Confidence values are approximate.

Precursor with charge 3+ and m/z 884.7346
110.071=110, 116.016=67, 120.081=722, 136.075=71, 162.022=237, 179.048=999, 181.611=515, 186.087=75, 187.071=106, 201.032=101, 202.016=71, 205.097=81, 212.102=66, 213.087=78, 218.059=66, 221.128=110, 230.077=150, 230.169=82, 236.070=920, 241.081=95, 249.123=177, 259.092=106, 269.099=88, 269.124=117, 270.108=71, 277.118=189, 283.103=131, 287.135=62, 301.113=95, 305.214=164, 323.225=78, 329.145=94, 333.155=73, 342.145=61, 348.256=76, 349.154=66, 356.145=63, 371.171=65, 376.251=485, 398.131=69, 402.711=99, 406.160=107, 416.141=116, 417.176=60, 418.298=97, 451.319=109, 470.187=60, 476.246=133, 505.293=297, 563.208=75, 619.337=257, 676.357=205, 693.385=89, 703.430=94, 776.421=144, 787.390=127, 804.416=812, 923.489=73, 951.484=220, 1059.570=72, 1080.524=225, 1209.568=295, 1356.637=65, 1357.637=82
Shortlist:
1. (+304.21)-AENGQFEEFGQTFGENDVIGC(+57.02) | 99%
Theoretical neutral mass: 2651.1771 Da
Matched intensity: 75%
Bonds covered: 12 of 20
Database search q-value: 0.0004
Protein's organism: Homo sapiens
Order not shown by the fragments: G10-V18
Interpreted peaks:
  179.048 y1
  236.070 y2
  349.154 y3
  376.251 b1
  505.293 b2
  619.337 b3
  676.357 b4
  804.416 b5
  951.484 b6
  1080.524 b7
  1209.568 b8
  1356.637 b9
  218.059 y2-H2O
  787.390 b5-NH3
  348.256 a1
  776.421 a5
  923.489 a6
  186.087 internal GQ
  187.071 internal GE
  205.097 internal FG
  221.128 internal TF-CO
  230.077 internal ND
  241.081 internal EE-H2O
  249.123 internal TF
  259.092 internal EE
  269.124 internal GQT-H2O
  277.118 internal FE
  283.103 internal ENG-H2O
  287.135 internal GQT
  301.113 internal ENG
  329.145 internal NDV
  333.155 internal GQF
  406.160 internal FEE
  416.141 internal GEND
  120.081 imm. F
  305.214 intact tag
  1357.637 b9 isotope

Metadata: Material from Homo sapiens was analysed. Experimental condition: material: Merkel cell carcinoma cells. Protease used: trypsin. Recorded with HCD fragmentation (instrument: Orbitrap Eclipse).